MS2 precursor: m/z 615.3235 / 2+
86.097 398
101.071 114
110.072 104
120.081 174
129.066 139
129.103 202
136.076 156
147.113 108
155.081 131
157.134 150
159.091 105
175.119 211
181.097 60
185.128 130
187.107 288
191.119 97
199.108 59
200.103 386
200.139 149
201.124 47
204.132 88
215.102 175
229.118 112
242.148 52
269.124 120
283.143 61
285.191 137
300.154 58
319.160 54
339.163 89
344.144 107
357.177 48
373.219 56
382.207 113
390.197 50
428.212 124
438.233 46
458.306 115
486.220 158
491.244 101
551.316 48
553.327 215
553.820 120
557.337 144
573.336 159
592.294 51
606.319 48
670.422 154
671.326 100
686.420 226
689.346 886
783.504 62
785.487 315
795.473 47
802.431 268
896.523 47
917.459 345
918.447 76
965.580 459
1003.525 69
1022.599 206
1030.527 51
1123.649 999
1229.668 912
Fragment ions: L/I immonium = 86.097, a2+ = 101.071, b2+ = 129.066, y1-H2O+ = 129.103, y1+ = 147.113, y2-NH3+ = 187.107, b3+ = 200.103, y2+ = 204.132, int GAL = 242.148, int ALD = 300.154, y3+ = 319.160, int GALD = 357.177, y4+ = 390.197, b5+ = 428.212, int PTTAD = 486.220, y5+ = 491.244, y6+ = 592.294, parent-H2O++ = 606.319, y7-H2O+ = 671.326, y7+ = 689.346, y8+ = 802.431, y9+ = 917.459, y10+ = 1030.527
Likeliest peptide: AGALDLPTTADGK
ID confidence: 99%
PTMs: none
Elemental formula: C52H88N14O20
Theoretical neutral mass: 1228.6299 Da
Precursor mass error: +2.0 ppm
Source protein: Tricalbin (SMACR_02980, A0A8S8ZX74)
Location: 98-110
Protein's organism: Sordaria macrospora

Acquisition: The sample was obtained from Sordaria macrospora. Sample details: material: mycelium; medium: biomalt maize medium (BMM), liquid; time: 3 days growth; extract: anti-TagRFP-T pulldown, in-gel tryptic digest. The peptides come from proteins digested with trypsin. These spectra were measured on Q Exactive HF. Fragment peaks have been charge-reduced to 1+ wherever their charge could be determined.